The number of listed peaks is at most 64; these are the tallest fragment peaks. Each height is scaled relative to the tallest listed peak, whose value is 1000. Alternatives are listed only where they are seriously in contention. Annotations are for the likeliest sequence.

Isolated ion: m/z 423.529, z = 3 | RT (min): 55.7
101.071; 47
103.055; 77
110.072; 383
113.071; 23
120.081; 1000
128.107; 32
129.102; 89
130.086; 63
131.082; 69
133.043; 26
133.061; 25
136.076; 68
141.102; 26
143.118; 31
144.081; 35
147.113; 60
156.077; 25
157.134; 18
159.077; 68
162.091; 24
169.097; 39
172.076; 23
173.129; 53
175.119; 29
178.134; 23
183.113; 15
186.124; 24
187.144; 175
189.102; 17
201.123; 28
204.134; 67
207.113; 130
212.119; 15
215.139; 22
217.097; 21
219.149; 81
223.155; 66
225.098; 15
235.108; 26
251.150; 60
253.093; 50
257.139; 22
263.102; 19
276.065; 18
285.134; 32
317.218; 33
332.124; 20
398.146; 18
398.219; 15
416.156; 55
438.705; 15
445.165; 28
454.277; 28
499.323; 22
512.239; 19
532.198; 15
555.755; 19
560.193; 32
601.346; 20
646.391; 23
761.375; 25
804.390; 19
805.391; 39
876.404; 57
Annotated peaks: {"imm F": 120.081, "imm H": 110.072, "int(SF-CO)": 207.113, "y(1)-H2O": 129.102, "a(2)": 131.082, "b(2)": 159.077, "y(2)": 204.134, "int(HL-CO)": 223.155, "y(1)-NH3": 130.086, "y(1)": 147.113, "int(HL)": 251.150, "y(7)": 876.404, "y(3)": 317.218, "int(FH)": 285.134, "int(DC(cam)FH)": 560.193, "y(4)": 454.277, "int(C(cam)FH)": 445.165, "int(SF)": 235.108, "imm C(cam)": 133.043, "y(6)": 761.375, "y(2)-H2O": 186.124, "int(FH-CO)": 257.139, "int(SF-H2O)": 217.097, "y(5)": 601.346, "y(8)^2": 512.239, "y(9)^2": 555.755, "int(FD)": 263.102, "int(DC(cam))": 276.065, "int(FHL)": 398.219, "y(7)^2": 438.705}
Candidate sequences:
1) TGSFDC(cam)FHLGK (99%)
Mods: carbamidomethylation on C6
Calculated mass: 1267.5656 Da
Share of listed intensity explained: 67%
Backbone bonds with an ion: 9 of 10
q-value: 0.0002

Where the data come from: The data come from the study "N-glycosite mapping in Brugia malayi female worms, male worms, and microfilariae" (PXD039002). The biological material was derived from Brugia malayi. Recorded for this sample: material: microfilariae; time: microfilariae; treatment: PNGase F deglycosylation in 18O water; extract: total tryptic peptides (no enrichment). Digestion was done with trypsin. The measurements used Q Exactive as the mass spectrometer and HCD for fragmentation.